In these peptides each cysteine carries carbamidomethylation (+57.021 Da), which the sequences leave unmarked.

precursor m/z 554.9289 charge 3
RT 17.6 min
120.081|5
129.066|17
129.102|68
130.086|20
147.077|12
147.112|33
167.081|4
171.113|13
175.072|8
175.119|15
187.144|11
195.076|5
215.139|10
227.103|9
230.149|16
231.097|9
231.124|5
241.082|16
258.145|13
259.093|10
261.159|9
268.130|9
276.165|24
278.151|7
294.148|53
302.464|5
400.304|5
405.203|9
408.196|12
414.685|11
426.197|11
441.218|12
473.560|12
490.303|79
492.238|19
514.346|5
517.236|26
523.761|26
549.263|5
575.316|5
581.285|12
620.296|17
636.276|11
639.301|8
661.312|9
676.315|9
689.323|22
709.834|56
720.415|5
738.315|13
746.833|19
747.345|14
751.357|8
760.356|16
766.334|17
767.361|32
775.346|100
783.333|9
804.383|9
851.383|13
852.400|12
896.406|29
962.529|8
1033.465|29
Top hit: IGDTDKHEFQSETR
Confidence: 0.99
Competing matches: none
Modifications: none
Chemical formula: C69H107N21O27
Calculated monoisotopic mass: 1661.7645 Da
Precursor mass error: +0.2 ppm
Share of listed intensity explained: 38%
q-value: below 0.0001
Protein match: Heat shock protein 75 kDa, mitochondrial (A0A7M7Q761)
Residues: 80-93
Precursor neutral mass: 1661.765 Da
Order taken from the database: T4-D5
Peak identities:
| m/z | ion |
|---|---|
| 775.346 | y13(2+) |
| 767.361 | b7 |
| 896.406 | b8 |
| 1033.465 | y8 |
| 517.236 | y8(2+) |
| 276.165 | y2 |
| 689.323 | y11(2+) |
| 746.833 | y12(2+) |
| 492.238 | y4 |
| 766.334 | y13-H2O(2+) |
| 620.296 | y5 |
| 175.119 | y1 |
| 171.113 | b2 |
| 738.315 | y12-NH3(2+) |
| 258.145 | a3 |
| 581.285 | y9(2+) |
| 268.130 | b3-H2O |
| 405.203 | y3 |
| 120.081 | Imm-F |

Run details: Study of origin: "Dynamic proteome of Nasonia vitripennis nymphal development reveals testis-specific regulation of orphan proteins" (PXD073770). Derived from Nasonia vitripennis. Digestion protease: trypsin. The data come from Q Exactive HF.